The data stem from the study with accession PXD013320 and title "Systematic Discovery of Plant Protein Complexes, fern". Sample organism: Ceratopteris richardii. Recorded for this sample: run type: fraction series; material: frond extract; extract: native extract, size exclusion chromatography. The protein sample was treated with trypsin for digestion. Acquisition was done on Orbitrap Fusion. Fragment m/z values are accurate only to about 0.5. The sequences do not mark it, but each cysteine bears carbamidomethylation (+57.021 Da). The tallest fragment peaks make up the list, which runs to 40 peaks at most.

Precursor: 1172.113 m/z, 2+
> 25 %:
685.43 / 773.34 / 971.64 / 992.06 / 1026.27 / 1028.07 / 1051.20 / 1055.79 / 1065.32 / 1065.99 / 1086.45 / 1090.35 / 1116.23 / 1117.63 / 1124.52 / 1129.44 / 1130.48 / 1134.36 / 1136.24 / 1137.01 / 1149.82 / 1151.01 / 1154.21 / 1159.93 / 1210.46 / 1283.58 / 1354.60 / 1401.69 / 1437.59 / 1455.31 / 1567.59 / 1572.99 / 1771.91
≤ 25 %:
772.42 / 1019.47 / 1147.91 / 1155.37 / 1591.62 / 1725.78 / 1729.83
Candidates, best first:
- VDLFENGTIAIVEAVSPELGNR	good
Calculated monoisotopic mass: 2342.2118 Da
Share of listed intensity explained: 17%
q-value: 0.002
Neutral mass: 2342.211 Da
Assignments:
1065.32	y20^2
1354.60	y13
1283.58	y12
685.43	y6
971.64	b9-18
1401.69	b13
772.42	y7